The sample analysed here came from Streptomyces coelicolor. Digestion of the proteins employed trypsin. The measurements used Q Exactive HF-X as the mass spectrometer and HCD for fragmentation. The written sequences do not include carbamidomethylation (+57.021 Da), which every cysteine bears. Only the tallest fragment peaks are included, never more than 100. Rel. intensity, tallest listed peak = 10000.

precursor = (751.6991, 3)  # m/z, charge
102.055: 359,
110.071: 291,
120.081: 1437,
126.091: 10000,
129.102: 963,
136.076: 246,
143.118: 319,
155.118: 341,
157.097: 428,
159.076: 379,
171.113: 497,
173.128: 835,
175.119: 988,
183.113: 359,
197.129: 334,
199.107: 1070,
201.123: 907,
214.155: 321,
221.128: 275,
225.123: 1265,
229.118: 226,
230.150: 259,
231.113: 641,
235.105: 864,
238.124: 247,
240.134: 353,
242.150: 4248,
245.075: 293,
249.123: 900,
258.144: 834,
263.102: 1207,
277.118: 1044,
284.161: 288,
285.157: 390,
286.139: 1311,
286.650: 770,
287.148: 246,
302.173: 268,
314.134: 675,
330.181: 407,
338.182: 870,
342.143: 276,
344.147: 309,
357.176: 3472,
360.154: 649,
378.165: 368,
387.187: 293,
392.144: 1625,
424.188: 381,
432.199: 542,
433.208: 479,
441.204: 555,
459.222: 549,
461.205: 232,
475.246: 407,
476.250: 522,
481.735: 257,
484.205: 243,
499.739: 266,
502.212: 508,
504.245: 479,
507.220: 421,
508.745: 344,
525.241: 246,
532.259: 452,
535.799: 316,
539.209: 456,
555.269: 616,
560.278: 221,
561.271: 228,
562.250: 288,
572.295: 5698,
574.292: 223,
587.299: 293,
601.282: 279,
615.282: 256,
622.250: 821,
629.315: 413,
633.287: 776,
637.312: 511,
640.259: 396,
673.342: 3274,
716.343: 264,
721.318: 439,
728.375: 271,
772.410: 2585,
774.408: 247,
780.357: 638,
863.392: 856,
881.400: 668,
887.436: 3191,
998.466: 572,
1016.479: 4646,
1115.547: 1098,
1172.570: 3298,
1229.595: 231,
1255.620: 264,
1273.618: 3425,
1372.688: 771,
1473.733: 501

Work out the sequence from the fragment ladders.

The precursor, m/z 751.6991 with charge state 3+, has neutral mass 2252.075 Da.

With water plus a proton (19.018) as the starting point, the y ladder from the C-terminus reads:
y1 175.119: +156.101 = R
y2 338.182: +163.063 = Y
y4 572.295: +234.113 = maybe A + Y, or F + S, or H + P; order not shown
y5 673.342: +101.047 = T
y6 772.410: +99.068 = V
y7 887.436: +115.026 = D
y8 1016.479: +129.043 = E
y9 1115.547: +99.068 = V
y10 1172.570: +57.023 = G
y11 1273.618: +101.048 = T
y12 1372.688: +99.070 = V
y13 1473.733: +101.045 = T
From the last y ion to the intact peptide (MH+): 779.35 = a gap (residues unknown)

Stepping through the b ions from the N-terminus, beginning from a proton (1.007):
b2 242.150: +241.143 = maybe L/I + Q; order not shown
b3 357.176: +115.026 = D
b4 504.245: +147.069 = F
b5 633.287: +129.042 = E
b6 780.357: +147.070 = F
b7 881.400: +101.043 = T

Partial sequence: <241.143>DFEFTVTGVEDVT<234.113>YR.

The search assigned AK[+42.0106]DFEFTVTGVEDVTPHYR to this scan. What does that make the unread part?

The gap of 241.143 is AK[+42.0106], calculated 241.143.
The gap of 234.113 is PH, calculated 234.112.
The whole peptide comes to 2252.075 Da, against 2252.075 measured.

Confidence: confident
Peak annotations: 175.119 y1, 338.182 y2, 238.124 y3^2, 572.295 y4, 286.650 y4^2, 673.342 y5, 772.410 y6, 887.436 y7, 1016.479 y8, 508.745 y8^2, 1115.547 y9, 1172.570 y10, 1273.618 y11, 637.312 y11^2, 1372.688 y12, 1473.733 y13, 242.150 b2, 357.176 b3, 504.245 b4, 633.287 b5, 780.357 b6, 881.400 b7, 441.204 b7^2, 555.269 y4-17, 998.466 y8-18, 499.739 y8-18^2, 225.123 b2-17, 615.282 b5-18, 863.392 b7-18, 432.199 b7-18^2, 481.735 b8-18^2, 532.259 b9-18^2, 214.155 a2, 476.250 a4, 129.102 internal GV-28, 157.097 internal GV, 159.076 internal TG, 171.113 internal TP-28, 173.128 internal TV-28, 183.113 internal TV-18, 199.107 internal TP, 201.123 internal TV, 221.128 internal FT-28, 229.118 internal VE, 231.113 internal FT-18, 235.105 internal DF-28, 240.134 internal VTG-18, 245.075 internal ED, 249.123 internal FT, 258.144 internal VTG, 263.102 internal DF, 277.118 internal FE, 284.161 internal TVT-18, 286.139 internal K[+42.0106]D, 302.173 internal TVT, 344.147 internal VED, 360.154 internal EFT-18, 378.165 internal EFT, 387.187 internal TGVE, 392.144 internal DFE, 424.188 internal FEF, 433.208 internal K[+42.0106]DF, 562.250 internal K[+42.0106]DFE, 102.055 imm E, 110.071 imm H, 120.081 imm F, 126.091 imm K(ac)-17, 136.076 imm Y, 143.118 imm K(ac)